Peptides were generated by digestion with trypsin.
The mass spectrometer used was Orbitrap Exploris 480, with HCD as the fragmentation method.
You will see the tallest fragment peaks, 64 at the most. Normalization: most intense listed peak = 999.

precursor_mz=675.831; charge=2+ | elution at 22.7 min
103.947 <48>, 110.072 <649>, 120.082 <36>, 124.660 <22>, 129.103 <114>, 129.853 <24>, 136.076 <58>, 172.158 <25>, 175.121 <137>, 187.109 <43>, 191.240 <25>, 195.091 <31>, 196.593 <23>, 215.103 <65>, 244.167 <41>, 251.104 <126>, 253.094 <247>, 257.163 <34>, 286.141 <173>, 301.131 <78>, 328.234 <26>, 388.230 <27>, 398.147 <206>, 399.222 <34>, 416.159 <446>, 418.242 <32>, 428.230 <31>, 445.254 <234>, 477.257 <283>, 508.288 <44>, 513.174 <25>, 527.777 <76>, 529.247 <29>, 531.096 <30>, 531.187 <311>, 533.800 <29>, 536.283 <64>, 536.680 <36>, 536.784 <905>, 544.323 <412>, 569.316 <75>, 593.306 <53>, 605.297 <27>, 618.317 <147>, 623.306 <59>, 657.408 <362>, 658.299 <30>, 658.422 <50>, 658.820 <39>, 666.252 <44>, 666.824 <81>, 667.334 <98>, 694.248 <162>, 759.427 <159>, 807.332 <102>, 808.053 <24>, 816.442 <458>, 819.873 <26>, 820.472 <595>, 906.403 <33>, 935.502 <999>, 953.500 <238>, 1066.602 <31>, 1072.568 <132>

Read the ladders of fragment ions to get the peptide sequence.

The 2+ precursor ion, m/z 675.831, has neutral mass 1349.647 Da.

From the C-terminus, the y series, with water plus one proton (19.018) as its origin:
y1 175.121: +156.103 = R
y3 388.230: +213.109 = a gap (could be G + R, or N + V, in either order)
y4 445.254: +57.024 = G
y5 544.323: +99.069 = V
y6 657.408: +113.085 = L/I
y7 820.472: +163.064 = Y
y8 935.502: +115.030 = D
y9 1072.568: +137.066 = H
The whole peptide (MH+) lies 278.09 above the last y ion, matching a gap (could be D + Y, or M + M(+15.99), in either order)

b series, reading in from the N-terminus, initial value a proton (1.007):
b 416.159: +415.152 = a gap that this step does not resolve
b 531.187: +115.028 = D
b 694.248: +163.061 = Y
b 807.332: +113.084 = L/I
b 906.403: +99.071 = V

Together the steps give (278.09 Da)HDYLVG(213.109 Da)R, with each open stretch written as its mass. L is written for L/I.

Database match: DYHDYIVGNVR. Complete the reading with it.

278.09 Da is DY, whose residues add up to 278.090.
213.109 Da is NV, whose residues add up to 213.111.
The peptide's calculated mass is 1349.636 Da.

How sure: near certain, 99%
Assigned peaks: imm. H at 110.072, imm. Y at 136.076, y1 at 175.121, a2 at 251.104, int. HD at 253.094, y2-NH3 at 257.163, int. YH at 301.131, y3 at 388.230, b3-H2O at 398.147, b3 at 416.159, y4-NH3 at 428.230, y4 at 445.254, b4-H2O at 513.174, y9-H2O 2+ at 527.777, int. HDYI at 529.247, b4 at 531.187, y9 2+ at 536.784, y5 at 544.323, y10 2+ at 618.317, y6 at 657.408, a5 at 666.252, parent-H2O 2+ at 666.824, b5 at 694.248, b6 at 807.332, y7 at 820.472, b7 at 906.403, y8 at 935.502, y9 at 1072.568